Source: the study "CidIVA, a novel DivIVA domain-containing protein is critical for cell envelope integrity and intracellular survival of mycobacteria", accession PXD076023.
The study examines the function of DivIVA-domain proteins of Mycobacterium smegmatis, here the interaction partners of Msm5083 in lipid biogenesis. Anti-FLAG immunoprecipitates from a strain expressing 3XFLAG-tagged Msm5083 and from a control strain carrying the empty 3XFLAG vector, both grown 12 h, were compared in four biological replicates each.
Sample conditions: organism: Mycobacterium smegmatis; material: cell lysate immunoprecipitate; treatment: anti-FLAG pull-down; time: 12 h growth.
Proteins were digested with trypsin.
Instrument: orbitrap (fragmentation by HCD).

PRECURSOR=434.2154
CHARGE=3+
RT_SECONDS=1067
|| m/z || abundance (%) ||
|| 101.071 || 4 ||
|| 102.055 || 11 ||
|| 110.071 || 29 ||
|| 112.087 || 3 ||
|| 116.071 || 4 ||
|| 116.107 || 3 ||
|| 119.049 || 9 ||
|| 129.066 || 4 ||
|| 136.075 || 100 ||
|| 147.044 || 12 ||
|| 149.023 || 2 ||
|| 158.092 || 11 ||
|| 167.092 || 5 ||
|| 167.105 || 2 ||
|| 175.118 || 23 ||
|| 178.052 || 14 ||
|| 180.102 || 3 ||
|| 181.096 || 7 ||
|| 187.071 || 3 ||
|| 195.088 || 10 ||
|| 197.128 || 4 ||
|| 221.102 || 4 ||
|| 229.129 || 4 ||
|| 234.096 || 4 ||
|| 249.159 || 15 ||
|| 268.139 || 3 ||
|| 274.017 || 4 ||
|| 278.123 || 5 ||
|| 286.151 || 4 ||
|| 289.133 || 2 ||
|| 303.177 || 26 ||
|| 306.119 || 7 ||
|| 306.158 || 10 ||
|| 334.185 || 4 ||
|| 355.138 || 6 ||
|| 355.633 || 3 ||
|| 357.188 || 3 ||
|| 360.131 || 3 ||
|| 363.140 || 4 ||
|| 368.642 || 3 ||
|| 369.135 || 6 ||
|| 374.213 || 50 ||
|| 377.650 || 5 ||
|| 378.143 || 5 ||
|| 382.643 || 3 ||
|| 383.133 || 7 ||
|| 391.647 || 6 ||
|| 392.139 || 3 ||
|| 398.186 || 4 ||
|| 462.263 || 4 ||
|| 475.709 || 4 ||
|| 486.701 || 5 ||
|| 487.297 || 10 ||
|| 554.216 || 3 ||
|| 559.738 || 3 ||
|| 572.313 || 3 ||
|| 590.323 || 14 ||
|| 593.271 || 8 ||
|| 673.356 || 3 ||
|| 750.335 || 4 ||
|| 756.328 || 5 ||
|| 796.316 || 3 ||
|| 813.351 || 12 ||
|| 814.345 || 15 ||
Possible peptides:
1. LM[+15.9949]HTEGEIAGAR	secure, 98%
Modifications: oxidation on M2
Chemical formula: C53H89N17O19S
Theoretical neutral mass: 1299.6241 Da
Share of listed intensity explained: 37%
Bonds covered: 6 of 11
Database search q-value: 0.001
Precursor neutral mass: 1299.624 Da
Order not fixed by the main ion series: L1-H3, T4-E5, G6-E7, G10-A11
Assignments: imm(E) at 102.055, imm(H) at 110.071, imm(R-17) at 112.087, y1-17 at 158.092, y1 at 175.118, b2-64 at 197.128, y2-17 at 229.129, y3-17 at 286.151, y3 at 303.177, b3-64 at 334.185, y4-17 at 357.188, y4 at 374.213, b3 at 398.186, y5 at 487.297, y7 at 673.356, b7-64 at 750.335, b7 at 814.345